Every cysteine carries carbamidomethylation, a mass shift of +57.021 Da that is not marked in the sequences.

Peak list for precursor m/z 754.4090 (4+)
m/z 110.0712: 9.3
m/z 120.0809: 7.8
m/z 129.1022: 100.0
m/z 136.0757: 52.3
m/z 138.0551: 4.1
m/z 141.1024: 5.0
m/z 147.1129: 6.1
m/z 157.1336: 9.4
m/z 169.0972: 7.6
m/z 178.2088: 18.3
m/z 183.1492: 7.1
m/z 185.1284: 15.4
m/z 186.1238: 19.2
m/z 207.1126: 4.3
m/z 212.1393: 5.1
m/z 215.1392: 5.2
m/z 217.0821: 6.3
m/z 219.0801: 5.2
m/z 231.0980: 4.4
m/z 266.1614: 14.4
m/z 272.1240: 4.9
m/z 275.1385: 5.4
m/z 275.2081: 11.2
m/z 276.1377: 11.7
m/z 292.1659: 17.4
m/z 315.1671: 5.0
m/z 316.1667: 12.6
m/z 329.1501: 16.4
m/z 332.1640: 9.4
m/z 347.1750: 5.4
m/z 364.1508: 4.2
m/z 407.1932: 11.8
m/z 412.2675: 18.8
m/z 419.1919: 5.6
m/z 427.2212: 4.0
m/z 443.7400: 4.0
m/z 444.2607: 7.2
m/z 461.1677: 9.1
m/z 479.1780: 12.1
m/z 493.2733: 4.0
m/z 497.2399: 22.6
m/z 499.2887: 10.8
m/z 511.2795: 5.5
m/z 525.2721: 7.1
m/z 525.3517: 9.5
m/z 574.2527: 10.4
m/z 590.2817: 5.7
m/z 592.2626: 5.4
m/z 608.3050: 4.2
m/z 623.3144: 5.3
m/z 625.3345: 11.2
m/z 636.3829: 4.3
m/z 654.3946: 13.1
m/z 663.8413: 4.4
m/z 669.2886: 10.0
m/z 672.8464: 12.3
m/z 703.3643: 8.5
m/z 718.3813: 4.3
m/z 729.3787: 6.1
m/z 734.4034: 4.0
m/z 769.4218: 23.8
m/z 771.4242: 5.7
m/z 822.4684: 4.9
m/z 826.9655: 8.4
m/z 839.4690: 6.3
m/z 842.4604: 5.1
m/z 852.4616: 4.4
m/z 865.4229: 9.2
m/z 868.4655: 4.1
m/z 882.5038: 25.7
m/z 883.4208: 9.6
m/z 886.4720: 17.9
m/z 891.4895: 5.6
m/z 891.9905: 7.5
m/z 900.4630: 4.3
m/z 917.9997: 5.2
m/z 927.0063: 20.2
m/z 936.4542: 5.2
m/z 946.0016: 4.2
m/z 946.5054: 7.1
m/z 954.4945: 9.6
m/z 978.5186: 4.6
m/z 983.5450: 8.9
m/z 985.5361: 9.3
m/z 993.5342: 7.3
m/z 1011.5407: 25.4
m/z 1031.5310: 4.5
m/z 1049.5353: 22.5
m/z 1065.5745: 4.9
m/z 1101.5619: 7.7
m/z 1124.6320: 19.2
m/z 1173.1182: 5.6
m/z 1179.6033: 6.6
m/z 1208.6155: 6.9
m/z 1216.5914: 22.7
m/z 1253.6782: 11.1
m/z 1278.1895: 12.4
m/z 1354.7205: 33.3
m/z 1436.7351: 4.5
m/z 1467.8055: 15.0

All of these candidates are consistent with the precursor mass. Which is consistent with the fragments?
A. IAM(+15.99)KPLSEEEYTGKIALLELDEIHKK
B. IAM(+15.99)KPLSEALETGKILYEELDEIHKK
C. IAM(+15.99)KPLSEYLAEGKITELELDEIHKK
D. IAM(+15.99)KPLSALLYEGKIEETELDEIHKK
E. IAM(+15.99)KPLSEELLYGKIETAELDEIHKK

IAM(+15.99)KPLSEYLAEGKITELELDEIHKK, candidate C. In terms of matched b and y ions, the counts are 18 for A, 16 for B, 28 for C, 15 for D and 16 for E.

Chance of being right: 0.99
Fragment annotation:
- 110.0712: immonium H
- 129.1022: y1-H2O
- 136.0757: immonium Y
- 147.1129: y1
- 157.1336: a2
- 185.1284: b2
- 186.1238: internal-GK
- 215.1392: internal-IT
- 217.0821: internal-SE
- 219.0801: internal-AM(+15.99)
- 231.0980: internal-TE
- 266.1614: internal-HK
- 275.2081: y2
- 276.1377: internal-M(+15.99)K
- 315.1671: internal-EGK
- 332.1640: b3
- 347.1750: internal-AM(+15.99)K
- 412.2675: y3
- 427.2212: internal-PLSE
- 443.7400: b8²⁺
- 525.2721: b9²⁺
- 525.3517: y4
- 590.2817: internal-PLSEY
- 636.3829: y5-H2O
- 654.3946: y5
- 672.8464: b12-H2O²⁺
- 703.3643: internal-PLSEYL
- 734.4034: y12²⁺
- 769.4218: y6
- 822.4684: b8-CH4SO
- 826.9655: y14²⁺
- 852.4616: y22³⁺
- 868.4655: b23³⁺
- 882.5038: y7
- 886.4720: b8
- 891.4895: y15²⁺
- 891.9905: y15²⁺ isotope
- 917.9997: y16-H2O²⁺
- 927.0063: y16²⁺
- 946.0016: b17²⁺
- 946.5054: b17²⁺ isotope
- 983.5450: y17²⁺
- 985.5361: b9-CH4SO
- 993.5342: y8-H2O
- 1011.5407: y8
- 1031.5310: b9-H2O
- 1049.5353: b9
- 1124.6320: y9
- 1173.1182: y20²⁺
- 1253.6782: y10
- 1278.1895: y22²⁺
- 1354.7205: y11
- 1467.8055: y12